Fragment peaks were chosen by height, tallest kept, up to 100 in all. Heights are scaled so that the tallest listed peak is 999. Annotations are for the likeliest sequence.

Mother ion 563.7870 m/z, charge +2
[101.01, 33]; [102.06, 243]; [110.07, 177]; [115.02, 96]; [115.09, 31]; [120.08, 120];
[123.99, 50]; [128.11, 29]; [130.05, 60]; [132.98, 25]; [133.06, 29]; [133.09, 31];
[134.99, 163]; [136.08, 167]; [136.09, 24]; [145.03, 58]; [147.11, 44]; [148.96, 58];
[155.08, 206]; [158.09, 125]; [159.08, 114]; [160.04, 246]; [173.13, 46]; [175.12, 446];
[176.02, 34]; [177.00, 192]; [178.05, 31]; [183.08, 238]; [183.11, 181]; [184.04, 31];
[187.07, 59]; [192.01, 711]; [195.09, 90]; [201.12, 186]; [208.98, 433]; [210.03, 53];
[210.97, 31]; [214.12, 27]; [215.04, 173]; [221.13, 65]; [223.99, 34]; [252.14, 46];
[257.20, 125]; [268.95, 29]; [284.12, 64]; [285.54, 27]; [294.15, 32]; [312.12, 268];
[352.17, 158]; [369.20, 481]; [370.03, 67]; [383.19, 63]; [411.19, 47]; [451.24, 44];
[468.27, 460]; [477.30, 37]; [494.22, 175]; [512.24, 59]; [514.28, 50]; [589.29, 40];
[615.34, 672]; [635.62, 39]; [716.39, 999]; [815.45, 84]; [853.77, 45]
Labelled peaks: 175.12 y1 | 369.20 y3 | 468.27 y4 | 615.34 y5 | 716.39 y6 | 815.45 y7 | 183.08 b2 | 312.12 b3 | 411.19 b4 | 512.24 b5 | 158.09 y1-NH3 | 352.17 y3-NH3 | 451.24 y4-NH3 | 494.22 b5-H2O | 155.08 a2 | 284.12 a3 | 383.19 a4 | 173.13 internal-VT-CO | 183.11 internal-VT-H2O | 195.09 internal-GH | 201.12 internal-VT | 102.06 immonium E | 110.07 immonium H | 120.08 immonium F
Best hit: [Gln->pyro-Glu]-QAEVTFVGHR (confidence 0.99)
Modified residues: cyclisation to pyroglutamate on the N-terminus; Chemical formula: C50H75N15O15; Calculated mass: 1125.5567 Da; Error: +2.4 ppm; Matched intensity: 61%; Bonds covered: 7 of 9; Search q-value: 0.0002; Order not shown by the fragments: Q1-A2, G8-H9

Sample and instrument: Digestion was done with trypsin. For these measurements the instrument was Q Exactive HF.